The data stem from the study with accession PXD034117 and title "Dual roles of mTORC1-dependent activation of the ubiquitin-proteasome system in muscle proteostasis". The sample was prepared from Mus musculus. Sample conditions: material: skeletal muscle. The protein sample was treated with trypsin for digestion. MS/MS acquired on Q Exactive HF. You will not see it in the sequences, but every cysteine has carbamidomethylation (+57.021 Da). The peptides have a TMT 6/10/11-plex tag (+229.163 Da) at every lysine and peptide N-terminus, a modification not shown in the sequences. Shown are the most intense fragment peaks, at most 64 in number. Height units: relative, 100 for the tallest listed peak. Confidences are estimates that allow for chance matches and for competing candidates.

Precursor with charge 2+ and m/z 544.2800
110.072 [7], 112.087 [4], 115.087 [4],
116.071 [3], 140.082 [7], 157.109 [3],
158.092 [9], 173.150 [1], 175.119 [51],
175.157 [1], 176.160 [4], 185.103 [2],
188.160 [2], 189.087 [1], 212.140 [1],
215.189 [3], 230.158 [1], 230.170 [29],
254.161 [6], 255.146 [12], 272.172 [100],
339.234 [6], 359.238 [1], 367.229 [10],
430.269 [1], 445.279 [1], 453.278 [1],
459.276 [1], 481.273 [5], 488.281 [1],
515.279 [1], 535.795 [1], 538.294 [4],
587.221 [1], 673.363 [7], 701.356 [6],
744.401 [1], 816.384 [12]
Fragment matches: 272.172 [y2+]; 175.119 [y1+]; 230.170 [whole tag]; 816.384 [b5+]; 255.146 [y2-NH3+]; 367.229 [b1+]; 158.092 [y1-NH3+]; 110.072 [Imm-H]; 673.363 [a4+]; 339.234 [a1+]; 254.161 [y2-H2O+]; 701.356 [b4+]; 481.273 [b2+]; 538.294 [b3+]; 112.087 [Imm-R-NH3]; 157.109 [y1-H2O+]; 453.278 [a2+]
Possible identities:
  HNGYDPR 99%
Bonds covered: 6 of 6
Neutral mass: 1086.545 Da